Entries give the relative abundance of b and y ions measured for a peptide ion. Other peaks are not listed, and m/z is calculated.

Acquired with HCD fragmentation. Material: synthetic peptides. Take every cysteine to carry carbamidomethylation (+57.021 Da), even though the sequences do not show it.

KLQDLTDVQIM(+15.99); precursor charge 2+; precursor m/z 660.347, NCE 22
166.053 689 y1
279.137 859 y2
370.245 50 b3
407.196 240 y3
457.253 70 b8 2+
485.272 30 b4
506.264 60 y4
521.282 220 b9 2+
577.824 170 b10 2+
598.356 150 b5
621.291 80 y5
699.404 130 b6
722.339 120 y6
814.430 120 b7
835.423 20 y7
913.499 370 b8
950.450 30 y8
1041.557 999 b9
1078.509 20 y9
1154.642 669 b10

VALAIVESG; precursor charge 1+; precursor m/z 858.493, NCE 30
171.113 50 b2
284.197 430 b3
292.114 40 y3
355.234 999 b4
391.182 30 y4
468.318 470 b5
504.266 20 y5
567.386 100 b6
696.429 30 b7

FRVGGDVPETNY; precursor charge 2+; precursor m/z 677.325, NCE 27
182.081 80 y1
296.124 140 y2
304.177 20 b2
366.195 20 b7 2+
397.172 100 y3
414.722 60 b8 2+
479.243 30 b9 2+
529.767 40 b10 2+
586.788 20 b11 2+
623.267 320 y5
632.315 659 b6
731.383 999 b7
828.436 10 b8
957.479 280 b9
1058.526 150 b10
1172.569 70 b11

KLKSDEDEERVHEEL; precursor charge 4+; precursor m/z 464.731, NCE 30
132.102 594 y1
242.186 108 b2
261.145 27 y2
286.674 54 b5 2+
370.281 27 b3
390.187 54 y3
408.709 54 b7 2+
456.233 999 y7 2+
473.230 54 b8 2+
489.579 297 b12 3+
520.754 81 y8 2+
527.246 459 y4
532.594 486 b13 3+
538.913 135 y13 3+
575.608 648 b14 3+
576.608 405 y14 3+
578.267 135 y9 2+
615.802 81 b10 2+
642.789 162 y10 2+
665.336 216 b11 2+
700.302 54 y11 2+
733.865 216 b12 2+
743.818 216 y12 2+
798.387 27 b13 2+
807.866 54 y13 2+

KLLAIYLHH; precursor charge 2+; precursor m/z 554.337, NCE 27
156.077 999 y1
242.186 170 b2
293.136 210 y2
341.687 10 y5 2+
355.270 150 b3
406.220 90 y3
426.307 120 b4
433.748 40 y7 2+
476.803 30 b8 2+
490.290 40 y8 2+
539.392 140 b5
569.283 280 y4
682.367 270 y5
702.455 70 b6
753.404 490 y6
815.539 120 b7
866.488 829 y7
952.598 480 b8
979.572 390 y8

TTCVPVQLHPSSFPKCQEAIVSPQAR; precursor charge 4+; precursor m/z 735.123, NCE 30
203.103 283 b2
363.133 164 b3
462.202 45 b4
471.267 119 y4
558.299 268 y5
657.368 388 y6
680.342 45 y18 3+
742.388 179 y13 2+
760.723 60 y20 3+
770.452 224 y7
793.746 45 y21 3+
815.922 30 y14 2+
826.097 999 y22 3+
841.489 268 y8
859.120 134 y23 3+
902.954 45 y16 2+
912.463 119 y24 3+
951.481 581 y17 2+
970.532 164 y9
1020.010 119 y18 2+
1076.552 75 y19 2+
1098.590 89 y10
1140.581 45 y20 2+
1238.642 149 y22 2+
1258.621 89 y11
1483.769 30 y13

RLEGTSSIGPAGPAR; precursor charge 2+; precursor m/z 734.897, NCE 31
175.119 659 y1
270.192 70 b2
343.209 40 y3
399.235 739 b3
400.230 210 y4
563.796 70 b12 2+
568.320 70 y6
625.342 230 y7
731.368 160 b7
844.452 360 b8
901.474 370 b9
912.490 160 y10
1069.564 400 b11
1070.559 999 y12
1126.585 470 b12
1199.601 260 y13
1294.675 360 b14
1312.686 470 y14

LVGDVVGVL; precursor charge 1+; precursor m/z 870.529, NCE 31
213.160 390 b2
231.170 50 y2
270.181 200 b3
288.192 40 y3
385.208 999 b4
387.260 80 y4
484.277 839 b5
583.345 170 b6
640.366 500 b7
739.435 140 b8

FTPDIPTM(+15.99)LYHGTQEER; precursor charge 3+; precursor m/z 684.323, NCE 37
175.119 280 y1
249.123 260 b2
304.162 420 y2
428.699 210 y7 2+
433.204 50 y3
510.231 100 y8 2+
561.263 80 y4
566.773 70 y9 2+
640.290 130 y10 2+
662.310 140 y5
690.814 170 y11 2+
719.332 999 y6
739.341 579 y12 2+
795.883 60 y13 2+
856.391 939 y7
901.923 20 y15 2+
1019.454 490 y8
1132.538 230 y9
1279.574 20 y10
1380.621 30 y11
1477.674 40 y12

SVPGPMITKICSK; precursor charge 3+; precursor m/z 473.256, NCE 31
147.113 60 y1
187.108 230 b2
234.145 50 y2
318.181 20 y5 2+
368.705 30 y6 2+
394.175 110 y3
425.247 20 y7 2+
490.767 40 y8 2+
507.260 140 y4
539.293 509 y9 2+
567.804 589 y10 2+
616.331 999 y11 2+
635.354 100 y5
736.402 240 y6
849.486 150 y7
980.527 60 y8
1077.579 30 y9
1134.601 50 y10

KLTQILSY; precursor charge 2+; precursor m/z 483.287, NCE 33
182.081 999 y1
242.186 40 b2
269.113 669 y2
343.234 30 b3
382.197 20 y3
392.750 20 b7 2+
471.293 170 b4
584.377 390 b5
697.461 150 b6
784.493 60 b7

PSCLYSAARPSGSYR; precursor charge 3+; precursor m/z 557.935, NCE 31
175.119 40 y1
185.092 90 b2
345.123 60 b3
447.233 20 y8 2+
458.207 30 b4
482.752 40 y9 2+
503.742 10 b9 2+
526.268 160 y10 2+
552.269 30 b10 2+
607.799 430 y11 2+
664.341 300 y12 2+
666.321 70 y6
744.357 589 y13 2+
787.873 999 y14 2+

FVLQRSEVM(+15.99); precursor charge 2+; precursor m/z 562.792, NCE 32
166.053 639 y1
247.144 360 b2
265.122 140 y2
360.228 20 b3
439.724 40 y7 2+
480.269 10 b8 2+
637.297 110 y5
644.388 40 b5
731.420 30 b6
765.356 280 y6
860.462 569 b7
878.440 999 y7
959.531 220 b8
977.508 110 y8